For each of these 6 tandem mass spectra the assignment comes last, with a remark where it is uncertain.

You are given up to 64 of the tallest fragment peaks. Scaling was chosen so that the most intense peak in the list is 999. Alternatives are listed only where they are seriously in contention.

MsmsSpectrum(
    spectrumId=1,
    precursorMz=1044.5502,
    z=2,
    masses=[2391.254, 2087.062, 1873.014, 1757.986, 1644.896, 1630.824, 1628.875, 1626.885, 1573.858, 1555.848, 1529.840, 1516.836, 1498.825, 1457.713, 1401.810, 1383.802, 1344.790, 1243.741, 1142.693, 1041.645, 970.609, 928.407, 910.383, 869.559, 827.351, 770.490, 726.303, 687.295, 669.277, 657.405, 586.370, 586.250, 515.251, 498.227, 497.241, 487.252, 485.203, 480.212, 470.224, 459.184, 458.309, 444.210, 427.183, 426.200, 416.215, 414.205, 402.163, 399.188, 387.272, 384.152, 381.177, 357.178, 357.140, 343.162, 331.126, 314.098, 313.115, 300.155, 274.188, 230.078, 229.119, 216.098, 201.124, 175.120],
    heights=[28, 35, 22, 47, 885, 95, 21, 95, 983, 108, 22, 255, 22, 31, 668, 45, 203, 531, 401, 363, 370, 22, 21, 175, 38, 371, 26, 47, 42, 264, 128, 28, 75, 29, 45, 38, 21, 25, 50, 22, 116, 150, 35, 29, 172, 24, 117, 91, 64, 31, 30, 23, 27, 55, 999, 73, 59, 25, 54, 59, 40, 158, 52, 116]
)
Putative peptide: TNDIAGDGTTTATVLAQALVR (0.99)
PTMs: none
Theoretical neutral mass: 2087.0859 Da
Error: -0.0 ppm
Intensity explained: 92%
Backbone bonds with an ion: 19 of 20
Order not shown by the fragments: T1-N2
Assigned peaks: 175.120 is y1+; 201.124 is internal-TV; 216.098 is b2+; 229.119 is internal-DI; 230.078 is internal-ND; 274.188 is y2+; 300.155 is internal-DIA; 313.115 is b3-H2O+; 314.098 is b3-NH3+; 331.126 is b3+; 343.162 is internal-NDI; 357.178 is internal-DIAG; 387.272 is y3+; 416.215 is a4+; 426.200 is b4-H2O+; 427.183 is b4-NH3+; 444.210 is b4+; 458.309 is y4+; 487.252 is a5+; 497.241 is b5-H2O+; 515.251 is b5+; 586.370 is y5+; 657.405 is y6+; 687.295 is b7+; 726.303 is b8-H2O+; 770.490 is y7+; 827.351 is b9-H2O+; 869.559 is y8+; 928.407 is b10-H2O+; 970.609 is y9+; 1041.645 is y10+; 1142.693 is y11+; 1243.741 is y12+; 1344.790 is y13+; 1383.802 is y14-H2O+; 1401.810 is y14+; 1498.825 is y15-H2O+; 1516.836 is y15+; 1555.848 is y16-H2O+; 1573.858 is y16+; 1626.885 is y17-H2O+; 1644.896 is y17+; 1757.986 is y18+; 1873.014 is y19+

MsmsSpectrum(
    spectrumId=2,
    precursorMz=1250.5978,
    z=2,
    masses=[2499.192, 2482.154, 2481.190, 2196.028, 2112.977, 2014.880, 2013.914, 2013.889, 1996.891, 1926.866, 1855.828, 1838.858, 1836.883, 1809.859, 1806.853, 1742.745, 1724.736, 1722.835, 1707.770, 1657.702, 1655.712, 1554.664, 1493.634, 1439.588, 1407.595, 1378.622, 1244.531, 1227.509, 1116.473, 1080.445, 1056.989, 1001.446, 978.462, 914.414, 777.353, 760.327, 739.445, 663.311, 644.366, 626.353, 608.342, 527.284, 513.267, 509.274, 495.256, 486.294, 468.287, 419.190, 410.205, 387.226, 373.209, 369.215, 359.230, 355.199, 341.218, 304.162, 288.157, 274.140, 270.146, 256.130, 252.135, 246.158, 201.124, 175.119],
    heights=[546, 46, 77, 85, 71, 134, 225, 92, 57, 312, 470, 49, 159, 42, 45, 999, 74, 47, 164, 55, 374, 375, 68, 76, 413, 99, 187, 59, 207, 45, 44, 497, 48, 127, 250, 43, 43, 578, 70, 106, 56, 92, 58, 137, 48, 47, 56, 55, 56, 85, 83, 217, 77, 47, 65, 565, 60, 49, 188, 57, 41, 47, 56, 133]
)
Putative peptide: YTITGGTVTLDGEDVLEMSVDER (0.90)
PTMs: none
Theoretical neutral mass: 2499.1687 Da
Error: +5.0 ppm
Intensity explained: 12%
Backbone bonds with an ion: 8 of 22
Order not shown by the fragments: Y1-T7, T9-L10, G12-V15, L16-V20
Assigned peaks: 175.119 is y1+; 304.162 is y2+; 419.190 is y3+; 978.462 is y8+; 1378.622 is y12+; 1493.634 is y13+; 1707.770 is y15+; 1806.853 is y16+

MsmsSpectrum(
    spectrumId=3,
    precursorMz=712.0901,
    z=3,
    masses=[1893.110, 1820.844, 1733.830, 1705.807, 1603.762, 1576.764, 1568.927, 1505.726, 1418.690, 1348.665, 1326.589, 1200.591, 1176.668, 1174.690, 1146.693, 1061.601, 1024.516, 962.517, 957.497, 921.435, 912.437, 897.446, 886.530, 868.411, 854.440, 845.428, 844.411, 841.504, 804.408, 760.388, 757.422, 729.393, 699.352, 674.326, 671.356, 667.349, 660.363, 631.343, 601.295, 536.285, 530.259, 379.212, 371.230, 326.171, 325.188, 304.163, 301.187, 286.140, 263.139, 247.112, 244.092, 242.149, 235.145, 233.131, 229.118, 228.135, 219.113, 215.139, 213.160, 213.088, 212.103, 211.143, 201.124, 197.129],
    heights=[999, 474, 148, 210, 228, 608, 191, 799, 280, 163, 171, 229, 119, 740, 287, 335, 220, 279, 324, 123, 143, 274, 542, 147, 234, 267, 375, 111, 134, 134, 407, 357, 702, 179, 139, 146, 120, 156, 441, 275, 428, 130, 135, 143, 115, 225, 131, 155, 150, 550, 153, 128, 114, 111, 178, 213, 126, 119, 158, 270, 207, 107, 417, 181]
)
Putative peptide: IGAPNLEAVAALKPDLILTSK (0.60)
Assigned peaks: 242.149 is b3+; 841.504 is y16++; 886.530 is y8+; 1568.927 is y15+; 1893.110 is y18+

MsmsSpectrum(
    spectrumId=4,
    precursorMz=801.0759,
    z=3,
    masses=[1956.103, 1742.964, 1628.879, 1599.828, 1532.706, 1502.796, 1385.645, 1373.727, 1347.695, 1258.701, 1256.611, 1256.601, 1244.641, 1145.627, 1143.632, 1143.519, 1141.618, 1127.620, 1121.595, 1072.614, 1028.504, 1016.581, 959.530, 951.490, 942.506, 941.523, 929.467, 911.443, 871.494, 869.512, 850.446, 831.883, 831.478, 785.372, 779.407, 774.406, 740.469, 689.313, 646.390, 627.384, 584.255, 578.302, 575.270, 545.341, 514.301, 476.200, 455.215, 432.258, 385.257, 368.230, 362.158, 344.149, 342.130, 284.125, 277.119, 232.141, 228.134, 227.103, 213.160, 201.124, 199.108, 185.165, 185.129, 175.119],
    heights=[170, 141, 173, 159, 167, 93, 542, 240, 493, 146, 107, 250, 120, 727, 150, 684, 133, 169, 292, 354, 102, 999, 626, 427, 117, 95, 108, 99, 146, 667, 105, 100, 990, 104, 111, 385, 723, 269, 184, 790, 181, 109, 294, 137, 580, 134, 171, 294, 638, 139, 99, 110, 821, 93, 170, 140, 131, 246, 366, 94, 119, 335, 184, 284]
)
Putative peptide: SHHNVGGLPEDLEFELIEPLR (0.99)
PTMs: none
Theoretical neutral mass: 2400.2074 Da
Error: -0.6 ppm
Intensity explained: 60%
Backbone bonds with an ion: 16 of 20
Order not shown by the fragments: S1-H3, P19-L20
Assigned peaks: 175.119 is y1+; 199.108 is internal-PE-CO; 227.103 is internal-PE; 228.134 is internal-GGL; 277.119 is internal-EF; 342.130 is internal-PED; 344.149 is b3-H2O+; 362.158 is b3+; 368.230 is y3-NH3+; 385.257 is y3+; 455.215 is internal-LPED; 476.200 is b4+; 514.301 is y4+; 575.270 is b5+; 584.255 is internal-PEDLE; 627.384 is y5+; 689.313 is b7+; 740.469 is y6+; 785.372 is b8-NH3+; 869.512 is y7+; 1016.581 is y8+; 1028.504 is b10+; 1127.620 is y9-H2O+; 1143.519 is b11+; 1145.627 is y9+; 1256.601 is b12+; 1258.701 is y10+; 1373.727 is y11+; 1385.645 is b13+; 1502.796 is y12+; 1532.706 is b14+; 1599.828 is y13+

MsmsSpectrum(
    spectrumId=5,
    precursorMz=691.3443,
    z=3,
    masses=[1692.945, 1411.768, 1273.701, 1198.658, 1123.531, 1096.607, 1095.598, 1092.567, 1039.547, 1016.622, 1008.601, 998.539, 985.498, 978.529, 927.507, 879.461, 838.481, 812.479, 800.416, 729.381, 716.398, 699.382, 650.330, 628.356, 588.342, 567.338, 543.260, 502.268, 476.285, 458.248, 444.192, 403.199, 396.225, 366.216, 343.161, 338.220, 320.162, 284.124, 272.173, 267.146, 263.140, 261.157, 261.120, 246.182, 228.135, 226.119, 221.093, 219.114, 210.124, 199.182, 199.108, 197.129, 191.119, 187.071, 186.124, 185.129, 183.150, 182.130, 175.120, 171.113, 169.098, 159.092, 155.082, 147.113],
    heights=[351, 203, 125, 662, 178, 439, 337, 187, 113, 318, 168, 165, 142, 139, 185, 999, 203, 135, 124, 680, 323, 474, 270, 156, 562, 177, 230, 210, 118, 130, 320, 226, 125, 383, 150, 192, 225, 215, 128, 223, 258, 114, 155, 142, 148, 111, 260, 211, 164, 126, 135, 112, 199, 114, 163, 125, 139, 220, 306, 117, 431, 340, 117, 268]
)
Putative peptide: YGVMSIPTMNVYQGGEVVK (0.99)
PTMs: none
Theoretical neutral mass: 2071.0118 Da
Error: -0.4 ppm
Intensity explained: 25%
Backbone bonds with an ion: 9 of 18
Order not shown by the fragments: Y1-G2, M4-M9, G14-V17
Assigned peaks: 147.113 is y1+; 221.093 is b2+; 246.182 is y2+; 320.162 is b3+; 343.161 is internal-GGEV; 444.192 is internal-PTMN; 543.260 is internal-PTMNV; 588.342 is y6+; 716.398 is y7+; 879.461 is y8+; 978.529 is y9+; 1092.567 is y10+

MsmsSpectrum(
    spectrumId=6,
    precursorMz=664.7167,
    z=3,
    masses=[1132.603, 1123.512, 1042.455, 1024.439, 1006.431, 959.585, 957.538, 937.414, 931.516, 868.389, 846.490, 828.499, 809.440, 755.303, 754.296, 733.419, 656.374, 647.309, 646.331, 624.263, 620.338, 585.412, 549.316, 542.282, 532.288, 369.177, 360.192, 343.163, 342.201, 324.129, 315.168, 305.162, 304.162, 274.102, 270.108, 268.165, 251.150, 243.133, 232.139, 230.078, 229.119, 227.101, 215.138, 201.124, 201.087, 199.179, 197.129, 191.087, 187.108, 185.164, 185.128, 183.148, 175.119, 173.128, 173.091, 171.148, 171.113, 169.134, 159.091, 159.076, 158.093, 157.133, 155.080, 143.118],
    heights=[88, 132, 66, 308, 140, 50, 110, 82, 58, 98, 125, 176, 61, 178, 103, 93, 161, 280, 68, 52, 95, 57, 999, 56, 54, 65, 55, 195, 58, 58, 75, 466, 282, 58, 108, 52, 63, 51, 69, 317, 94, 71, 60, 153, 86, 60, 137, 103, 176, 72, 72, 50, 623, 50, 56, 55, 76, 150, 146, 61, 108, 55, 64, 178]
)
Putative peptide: LDLAELPGLLEGADLVVVR (0.90)
PTMs: none
Theoretical neutral mass: 1991.1303 Da
Error: -1.0 ppm
Intensity explained: 18%
Backbone bonds with an ion: 8 of 18
Order not shown by the fragments: L1-D2, A4-E5, L6-G8, G12-D14, L15-V18
Assigned peaks: 158.093 is y1-NH3+; 175.119 is y1+; 201.124 is a2+; 229.119 is b2+; 342.201 is b3+; 542.282 is b5+; 585.412 is y5+; 809.440 is b8+; 828.499 is y8+; 931.516 is y18-NH3++; 957.538 is y9+

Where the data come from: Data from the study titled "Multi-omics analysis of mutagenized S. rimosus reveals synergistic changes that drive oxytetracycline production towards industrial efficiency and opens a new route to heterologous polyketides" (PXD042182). Organism(s): Streptomyces rimosus subsp. rimosus. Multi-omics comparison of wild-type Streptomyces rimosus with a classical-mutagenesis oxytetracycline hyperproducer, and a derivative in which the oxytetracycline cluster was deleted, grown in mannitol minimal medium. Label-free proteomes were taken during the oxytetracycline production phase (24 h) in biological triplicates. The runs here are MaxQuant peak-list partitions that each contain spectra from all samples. The enzyme used for digestion was trypsin. The instrument in this experiment was Q Exactive HF. Processing: isotope clusters collapsed and converted to charge 1; other peaks left as measured.